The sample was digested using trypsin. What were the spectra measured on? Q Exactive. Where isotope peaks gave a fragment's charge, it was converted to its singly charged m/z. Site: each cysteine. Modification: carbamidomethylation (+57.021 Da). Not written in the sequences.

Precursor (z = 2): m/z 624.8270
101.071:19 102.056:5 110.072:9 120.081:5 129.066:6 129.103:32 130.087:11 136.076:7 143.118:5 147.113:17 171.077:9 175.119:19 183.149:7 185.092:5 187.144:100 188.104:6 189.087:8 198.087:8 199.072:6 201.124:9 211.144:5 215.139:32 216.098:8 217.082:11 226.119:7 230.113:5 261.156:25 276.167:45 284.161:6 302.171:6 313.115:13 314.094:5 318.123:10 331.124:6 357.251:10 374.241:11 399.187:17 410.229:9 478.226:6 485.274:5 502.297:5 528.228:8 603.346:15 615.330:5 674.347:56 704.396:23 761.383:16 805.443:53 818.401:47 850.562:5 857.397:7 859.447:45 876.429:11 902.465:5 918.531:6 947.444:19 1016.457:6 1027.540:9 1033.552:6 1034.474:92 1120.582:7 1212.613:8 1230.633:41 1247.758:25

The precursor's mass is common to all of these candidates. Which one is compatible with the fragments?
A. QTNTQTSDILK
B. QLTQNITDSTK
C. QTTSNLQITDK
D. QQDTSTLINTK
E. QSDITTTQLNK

E; QSDITTTQLNK. Number of matched b and y ions: 3 for A, 2 for B, 3 for C, 2 for D and 12 for E.

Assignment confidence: confident
Peaks accounted for: y1 +K = 147.11, y2 +N = 261.16, y3 +L = 374.24, y4 +Q = 502.30, y5 +T = 603.35, y6 +T = 704.40, y7 +T = 805.44, y8 +I = 918.53, y9 +D = 1033.55, y10 +S = 1120.58, b2 +QS = 216.10, b3 +D = 331.12, y1-H2O = 129.10, y1-NH3 = 130.09, y4-NH3 = 485.27, b2-H2O = 198.09, b2-NH3 = 199.07, b3-H2O = 313.12, b3-NH3 = 314.09, b5-NH3 = 528.23, b8-H2O = 857.40, a1 = 101.07, a2 = 188.10